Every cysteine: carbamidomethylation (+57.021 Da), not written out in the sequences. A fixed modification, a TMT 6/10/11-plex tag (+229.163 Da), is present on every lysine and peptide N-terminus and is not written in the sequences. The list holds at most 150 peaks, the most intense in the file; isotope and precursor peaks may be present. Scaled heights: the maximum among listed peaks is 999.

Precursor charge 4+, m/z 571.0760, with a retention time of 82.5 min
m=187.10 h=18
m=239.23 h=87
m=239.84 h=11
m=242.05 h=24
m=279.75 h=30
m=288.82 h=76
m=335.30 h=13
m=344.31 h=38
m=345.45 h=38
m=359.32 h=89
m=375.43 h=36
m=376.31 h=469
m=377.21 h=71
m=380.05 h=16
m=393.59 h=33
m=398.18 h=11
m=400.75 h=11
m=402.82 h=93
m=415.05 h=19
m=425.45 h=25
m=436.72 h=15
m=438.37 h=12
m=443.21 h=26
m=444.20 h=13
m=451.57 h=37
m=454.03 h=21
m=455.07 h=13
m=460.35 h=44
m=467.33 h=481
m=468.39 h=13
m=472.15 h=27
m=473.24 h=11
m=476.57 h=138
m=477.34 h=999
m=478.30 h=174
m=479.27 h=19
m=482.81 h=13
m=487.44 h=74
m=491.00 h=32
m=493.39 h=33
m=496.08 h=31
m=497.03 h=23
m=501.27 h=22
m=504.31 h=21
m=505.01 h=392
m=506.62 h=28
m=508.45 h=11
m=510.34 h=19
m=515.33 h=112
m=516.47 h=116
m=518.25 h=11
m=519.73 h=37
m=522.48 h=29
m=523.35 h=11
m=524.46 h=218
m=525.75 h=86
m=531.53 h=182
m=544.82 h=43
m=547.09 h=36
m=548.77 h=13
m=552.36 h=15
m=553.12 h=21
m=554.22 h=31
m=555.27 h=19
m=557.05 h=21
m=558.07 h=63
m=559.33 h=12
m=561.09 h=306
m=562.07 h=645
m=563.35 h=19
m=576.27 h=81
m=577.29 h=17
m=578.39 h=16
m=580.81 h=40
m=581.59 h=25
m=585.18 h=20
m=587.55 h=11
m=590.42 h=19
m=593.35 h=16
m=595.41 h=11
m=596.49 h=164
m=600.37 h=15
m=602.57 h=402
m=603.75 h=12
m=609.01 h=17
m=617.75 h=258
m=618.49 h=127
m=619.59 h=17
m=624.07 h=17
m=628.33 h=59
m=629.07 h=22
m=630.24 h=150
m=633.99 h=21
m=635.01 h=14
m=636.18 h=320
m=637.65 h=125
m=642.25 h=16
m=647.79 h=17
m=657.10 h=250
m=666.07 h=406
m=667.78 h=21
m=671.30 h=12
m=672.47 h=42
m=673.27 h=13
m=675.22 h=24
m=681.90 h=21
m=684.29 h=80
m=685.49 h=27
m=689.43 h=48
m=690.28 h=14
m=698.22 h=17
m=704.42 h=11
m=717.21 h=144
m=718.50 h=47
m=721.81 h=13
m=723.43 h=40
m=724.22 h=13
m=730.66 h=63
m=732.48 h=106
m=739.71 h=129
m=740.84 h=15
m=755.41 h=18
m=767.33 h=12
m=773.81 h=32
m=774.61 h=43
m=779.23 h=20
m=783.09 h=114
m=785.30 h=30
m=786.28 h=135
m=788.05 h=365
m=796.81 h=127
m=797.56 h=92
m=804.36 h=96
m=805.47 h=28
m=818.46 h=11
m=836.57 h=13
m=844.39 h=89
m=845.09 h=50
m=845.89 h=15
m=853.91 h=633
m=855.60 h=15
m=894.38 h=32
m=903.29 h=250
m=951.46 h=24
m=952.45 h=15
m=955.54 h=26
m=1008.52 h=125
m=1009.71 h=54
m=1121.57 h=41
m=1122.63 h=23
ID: SDVWSFGILQTELVTK
Assignment confidence: very strong
Mods: only the fixed ones
Elemental formula: C100[13C]8H171N21[15N]2O30
Monoisotopic mass: 2280.2771 Da
Mass error: -1.0 ppm
Share of listed intensity explained: 55%
Cleavages seen: 12 of 15
From protein: Tyrosine-protein kinase Yes (YES1, P07947)
Species: Homo sapiens
Fragment ions: 239.23 [y2^2], 359.32 [y1-NH3 or b4^2], 376.31 [y1], 377.21 [y1 M+1], 402.82 [b5^2], 477.34 [y2], 478.30 [y2 M+1], 505.01 [b7^2], 524.46 [y7^2], 531.53 [b3], 561.09 [b8^2], 576.27 [y3], 577.29 [y3 M+1], 617.75 [b9^2], 637.65 [y9^2], 657.10 [y10-H2O^2], 666.07 [y10^2], 717.21 [b4], 732.48 [b11^2], 739.71 [y11^2], 783.09 [y12^2], 786.28 [b5-H2O], 788.05 [b12-H2O^2], 796.81 [b12^2], 804.36 [b5], 805.47 [b5 M+1], 844.39 [b13-H2O^2], 853.91 [b13^2], 903.29 [b14^2], 951.46 [b6], 952.45 [b6 M+1], 1008.52 [b7], 1009.71 [b7 M+1], 1121.57 [b8], 1122.63 [b8 M+1]

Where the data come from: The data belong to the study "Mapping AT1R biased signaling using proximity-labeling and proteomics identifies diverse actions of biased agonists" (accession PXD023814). Biological source: Homo sapiens. Peptides were generated by digestion with trypsin. The method of fragmentation was CID. Fragments were measured at unit resolution, so match them within 0.5 m/z.